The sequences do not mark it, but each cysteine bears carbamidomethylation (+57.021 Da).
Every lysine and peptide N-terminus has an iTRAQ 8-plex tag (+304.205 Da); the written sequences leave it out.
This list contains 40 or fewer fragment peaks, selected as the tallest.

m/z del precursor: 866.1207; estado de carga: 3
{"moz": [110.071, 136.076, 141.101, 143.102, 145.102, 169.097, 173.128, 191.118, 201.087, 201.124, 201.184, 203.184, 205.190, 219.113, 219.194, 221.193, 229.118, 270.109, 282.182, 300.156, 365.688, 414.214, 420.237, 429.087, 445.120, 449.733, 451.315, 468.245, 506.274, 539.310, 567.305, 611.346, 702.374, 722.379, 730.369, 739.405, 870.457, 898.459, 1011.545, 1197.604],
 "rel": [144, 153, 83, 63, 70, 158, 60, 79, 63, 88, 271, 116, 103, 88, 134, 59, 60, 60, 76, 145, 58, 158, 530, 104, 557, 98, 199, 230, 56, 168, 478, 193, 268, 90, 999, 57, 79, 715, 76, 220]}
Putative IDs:
1) DFYPAIADLFAESLQCK 99%
Mods: only the fixed ones | Theoretical neutral mass: 2595.3504 Da | Precursor error: -3.9 ppm | Protein match: Endoplasmic reticulum protein SC65 (P3h4, Q64375) | Location: 262-278 | Precursor neutral mass: 2595.340 Da
What each peak is:
730.369,b3
898.459,b5
420.237,b1
567.305,b2
702.374,a3
468.245,internal-PAIAD
1197.604,b8
451.315,y1
611.346,y2
539.310,a2
169.097,internal-PA
136.076,imm Y
300.156,internal-IAD
722.379,y3-NH3
219.113,internal-FA
201.124,internal-SL
141.101,internal-PA-CO
870.457,a5
191.118,internal-FA-CO
1011.545,b6
282.182,internal-PAI
201.087,internal-AE
173.128,internal-SL-CO
229.118,internal-DL
739.405,y3

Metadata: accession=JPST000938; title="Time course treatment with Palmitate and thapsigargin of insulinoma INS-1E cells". Source species: Rattus rattus. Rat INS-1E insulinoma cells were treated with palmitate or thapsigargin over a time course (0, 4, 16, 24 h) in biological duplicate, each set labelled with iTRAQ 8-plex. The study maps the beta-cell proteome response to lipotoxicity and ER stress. The sample: material: INS-1E insulinoma cells; strain: INS-1E. The peptides come from proteins digested with trypsin. Setup: LTQ Orbitrap Velos, HCD.